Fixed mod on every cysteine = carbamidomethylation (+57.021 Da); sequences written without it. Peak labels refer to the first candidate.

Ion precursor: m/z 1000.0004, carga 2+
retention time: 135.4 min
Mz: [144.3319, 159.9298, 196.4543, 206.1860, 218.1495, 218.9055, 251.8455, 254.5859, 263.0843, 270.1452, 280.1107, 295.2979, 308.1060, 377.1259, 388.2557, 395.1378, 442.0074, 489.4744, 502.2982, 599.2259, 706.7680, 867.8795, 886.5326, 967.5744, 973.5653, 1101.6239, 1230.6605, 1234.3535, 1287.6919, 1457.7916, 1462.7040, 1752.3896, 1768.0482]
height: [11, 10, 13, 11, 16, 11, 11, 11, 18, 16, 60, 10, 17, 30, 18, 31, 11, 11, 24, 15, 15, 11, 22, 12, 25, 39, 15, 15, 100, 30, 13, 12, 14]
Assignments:
218.1495 y_2
388.2557 y_4
502.2982 y_5
886.5326 y_9
973.5653 y_10
1101.6239 y_12
1230.6605 y_13
1287.6919 y_14
1457.7916 y_16
308.1060 b_2
395.1378 b_3
599.2259 b_5
377.1259 b_3-H2O
280.1107 a_2
Sequences that fit:
1. CFSFGIGEGASSALINGLAK (prob. 99%)
Mods: only the fixed ones; Share of listed intensity explained: 65%; Bonds covered: 12 of 19; Neutral mass: 1997.986 Da

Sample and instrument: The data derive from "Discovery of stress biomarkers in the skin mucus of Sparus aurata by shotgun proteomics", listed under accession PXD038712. Sample source (organism): Sparus aurata. The sample: material: skin mucus; treatment: hypoxia. Proteins were proteolysed with trypsin. Instrument: Q Exactive.